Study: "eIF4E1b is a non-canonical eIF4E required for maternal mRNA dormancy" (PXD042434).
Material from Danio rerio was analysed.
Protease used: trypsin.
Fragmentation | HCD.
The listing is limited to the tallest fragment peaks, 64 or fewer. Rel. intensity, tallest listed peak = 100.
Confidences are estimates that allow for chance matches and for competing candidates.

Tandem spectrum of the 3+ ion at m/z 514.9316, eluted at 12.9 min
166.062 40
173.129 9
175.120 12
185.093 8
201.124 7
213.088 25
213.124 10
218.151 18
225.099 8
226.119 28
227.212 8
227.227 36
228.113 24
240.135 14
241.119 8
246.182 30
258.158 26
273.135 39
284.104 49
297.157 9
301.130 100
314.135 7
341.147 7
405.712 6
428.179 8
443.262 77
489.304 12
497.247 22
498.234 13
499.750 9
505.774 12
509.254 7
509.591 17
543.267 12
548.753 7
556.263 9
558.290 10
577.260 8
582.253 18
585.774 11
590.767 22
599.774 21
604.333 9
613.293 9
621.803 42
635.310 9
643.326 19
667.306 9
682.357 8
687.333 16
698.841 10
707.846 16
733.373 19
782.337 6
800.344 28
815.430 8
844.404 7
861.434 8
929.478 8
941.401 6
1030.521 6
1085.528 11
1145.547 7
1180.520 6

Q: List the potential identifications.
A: KETVSHQEDGSVVK
Posterior probability: 99%

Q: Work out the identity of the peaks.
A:
  173.13 y3++
  240.14 b2-H2O
  241.12 b2-NH3
  246.18 y2
  405.71 b7++
  489.30 y5
  499.75 y9++
  509.25 precursor-NH3+++
  543.27 y10++
  556.26 b10++
  590.77 b11-H2O++
  599.77 b11++
  604.33 y6
  643.33 y12++
  682.36 b6
  698.84 b13++
  707.85 y13++
  733.37 y7
  844.40 y8-NH3
  861.43 y8
  1085.53 y10
  1180.52 b11-H2O
Probable second peptide in the scan: YHPDTNKEDPQAK (3+), giving y2 218.15, b2 301.13, y4 443.26, y5 558.29, y6 687.33, y7 815.43, y8 929.48, y9 1030.52, y10 1145.55